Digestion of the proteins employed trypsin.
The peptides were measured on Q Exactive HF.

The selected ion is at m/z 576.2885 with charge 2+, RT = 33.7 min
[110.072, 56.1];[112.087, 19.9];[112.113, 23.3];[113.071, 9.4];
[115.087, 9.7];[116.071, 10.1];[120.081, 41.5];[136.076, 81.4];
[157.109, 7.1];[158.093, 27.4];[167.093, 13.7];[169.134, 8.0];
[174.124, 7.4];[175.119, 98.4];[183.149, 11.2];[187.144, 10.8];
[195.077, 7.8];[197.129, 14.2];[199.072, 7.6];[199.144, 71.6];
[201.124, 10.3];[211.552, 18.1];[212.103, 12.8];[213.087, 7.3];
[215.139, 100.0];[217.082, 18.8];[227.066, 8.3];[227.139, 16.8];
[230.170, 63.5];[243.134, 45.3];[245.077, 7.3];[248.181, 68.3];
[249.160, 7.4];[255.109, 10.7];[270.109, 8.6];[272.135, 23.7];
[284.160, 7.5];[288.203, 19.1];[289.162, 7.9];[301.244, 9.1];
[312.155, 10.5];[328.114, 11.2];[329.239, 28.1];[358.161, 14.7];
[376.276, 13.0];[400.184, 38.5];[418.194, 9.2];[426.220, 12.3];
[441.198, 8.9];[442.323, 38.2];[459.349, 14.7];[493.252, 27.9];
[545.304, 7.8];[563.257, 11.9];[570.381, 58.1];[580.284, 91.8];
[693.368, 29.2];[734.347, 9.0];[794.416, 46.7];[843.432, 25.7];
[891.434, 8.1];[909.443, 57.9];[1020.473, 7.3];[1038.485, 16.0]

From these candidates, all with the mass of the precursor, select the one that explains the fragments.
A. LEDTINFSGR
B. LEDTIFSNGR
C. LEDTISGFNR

LEDTISGFNR, labeled C. b and y ions matched to peaks: 8 for A, 8 for B and 10 for C.

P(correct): 0.99
Fragment ions: 215.139 a2 | 175.119 y1 | 580.284 y5 | 909.443 y8 | 794.416 y7 | 243.134 b2 | 120.081 immonium F | 693.368 y6 | 493.252 y4 | 158.093 y1-NH3 | 272.135 y2-NH3 | 112.087 immonium R-NH3 | 217.082 internal DT | 1038.485 y9 | 358.161 b3 | 563.257 y5-NH3 | 201.124 internal IS | 441.198 b4-H2O | 227.066 internal ED-H2O | 891.434 y8-H2O | 289.162 y2 | 199.072 internal DT-H2O | 245.077 internal ED | 1020.473 y9-H2O | 157.109 y1-H2O